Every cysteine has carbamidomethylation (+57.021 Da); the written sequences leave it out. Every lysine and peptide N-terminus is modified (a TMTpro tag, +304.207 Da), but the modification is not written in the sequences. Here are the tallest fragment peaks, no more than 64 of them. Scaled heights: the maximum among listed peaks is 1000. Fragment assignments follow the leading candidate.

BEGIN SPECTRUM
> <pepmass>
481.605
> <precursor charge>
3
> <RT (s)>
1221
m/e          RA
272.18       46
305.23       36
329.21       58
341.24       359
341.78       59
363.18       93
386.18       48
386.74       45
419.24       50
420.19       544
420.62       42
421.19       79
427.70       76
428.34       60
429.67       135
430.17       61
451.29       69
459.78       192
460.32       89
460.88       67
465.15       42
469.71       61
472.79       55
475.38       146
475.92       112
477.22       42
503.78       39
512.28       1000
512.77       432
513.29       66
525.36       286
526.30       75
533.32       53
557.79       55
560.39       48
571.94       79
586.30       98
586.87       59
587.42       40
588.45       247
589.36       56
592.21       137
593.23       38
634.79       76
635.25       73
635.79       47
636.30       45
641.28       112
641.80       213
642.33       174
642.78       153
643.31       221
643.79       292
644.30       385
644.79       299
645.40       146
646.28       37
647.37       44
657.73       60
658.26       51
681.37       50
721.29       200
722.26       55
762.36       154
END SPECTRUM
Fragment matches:
y2 +PR 272.18
y3 +G 329.21
y4 +V 428.34
y5 +P 525.36
y6 +R 681.37
y6++ 341.24
y9++ +LND 512.28
b1 +D 420.19
b2 +L 533.32
b3 +N 647.37
b4 +D 762.36
b5++ +R 459.78
b8++ +PVG 586.30
parent-H2O+++ 475.92
y5 iso1 526.30
Sequence: DLNDRPVGPR [almost certain]
Mods: only the fixed ones
Molecular formula: C55[13C]7H104N18[15N]2O19
Theoretical neutral mass: 1441.7962 Da
Explained intensity: 37%
Bond coverage: 8 of 9
Source protein: RNA-binding protein 12B (RBM12B, Q8IXT5)
Taxon: Homo sapiens
Precursor neutral mass: 1441.793 Da

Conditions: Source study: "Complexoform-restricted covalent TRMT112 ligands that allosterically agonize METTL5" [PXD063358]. organism=Homo sapiens. Protease: trypsin. Tandem mass spectra were obtained by CID. Low-resolution MS/MS; allow 0.5 m/z on fragment masses.